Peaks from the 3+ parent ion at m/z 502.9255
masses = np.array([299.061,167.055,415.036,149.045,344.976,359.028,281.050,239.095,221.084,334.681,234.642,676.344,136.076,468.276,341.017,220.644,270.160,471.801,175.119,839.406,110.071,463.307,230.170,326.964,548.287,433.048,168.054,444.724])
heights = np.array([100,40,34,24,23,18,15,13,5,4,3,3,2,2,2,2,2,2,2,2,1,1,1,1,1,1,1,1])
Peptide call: [TMT6plex]-THAEYGAMLER
Est. probability: 0.90
Other candidates: n/a
Matched intensity: 8%
Cleavages seen: 7 of 10
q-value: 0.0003
Order not shown by the fragments: T1-H2, M8-E10
Ion assignments: y1 175.119, y4 548.287, y6 676.344, y7 839.406, b2 468.276, b2²⁺ 234.642, b3²⁺ 270.160, b4²⁺ 334.681, b6²⁺ 444.724, Imm-H 110.071, Imm-Y 136.076, tag ion 230.170

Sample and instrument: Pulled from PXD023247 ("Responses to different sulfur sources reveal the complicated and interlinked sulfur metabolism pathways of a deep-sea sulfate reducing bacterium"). In terms of species, the sample is from Oceanidesulfovibrio marinus. Conditions of this sample: run type: fraction series; strain: CS1; material: cells. Digestion: trypsin. Instrument used: Q Exactive Plus. Fragmentation used: HCD.